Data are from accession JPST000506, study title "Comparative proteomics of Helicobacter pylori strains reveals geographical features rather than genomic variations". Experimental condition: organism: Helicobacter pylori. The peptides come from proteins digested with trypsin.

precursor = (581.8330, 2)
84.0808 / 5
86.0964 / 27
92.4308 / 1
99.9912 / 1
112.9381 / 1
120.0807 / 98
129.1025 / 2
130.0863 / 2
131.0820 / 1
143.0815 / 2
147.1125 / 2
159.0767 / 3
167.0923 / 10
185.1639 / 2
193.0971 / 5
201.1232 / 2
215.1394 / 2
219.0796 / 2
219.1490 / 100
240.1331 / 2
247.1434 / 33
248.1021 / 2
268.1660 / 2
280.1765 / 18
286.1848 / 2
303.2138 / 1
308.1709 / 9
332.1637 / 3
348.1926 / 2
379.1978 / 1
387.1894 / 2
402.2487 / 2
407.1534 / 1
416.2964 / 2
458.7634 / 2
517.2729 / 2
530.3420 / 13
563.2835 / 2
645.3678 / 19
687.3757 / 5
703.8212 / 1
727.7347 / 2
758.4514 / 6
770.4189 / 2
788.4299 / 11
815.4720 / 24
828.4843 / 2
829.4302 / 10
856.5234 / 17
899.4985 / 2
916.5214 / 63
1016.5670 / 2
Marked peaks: 147.11 [y1] | 303.21 [y2] | 416.30 [y3] | 530.34 [y4] | 645.37 [y5] | 758.45 [y6] | 815.47 [y7] | 916.52 [y8] | 458.76 [y8^2+] | 247.14 [b2] | 348.19 [b3] | 129.10 [y1-H2O] | 130.09 [y1-NH3] | 286.18 [y2-NH3] | 899.50 [y8-NH3] | 219.15 [a2] | 131.08 [int TG-CO] | 159.08 [int TG] | 201.12 [int VT] | 387.19 [int TGLD] | 84.08 [imm K-NH3] | 86.10 [imm L/I] | 120.08 [imm F]
Ranked matches:
1. FVTGLDNLRK, firm, 99%
PTMs: none
Formula: C52H87N15O15
Calculated mass: 1161.6506 Da
Bonds covered: 8 of 9
Termini: one end was not made by the enzyme
Order not shown by the fragments: F1-V2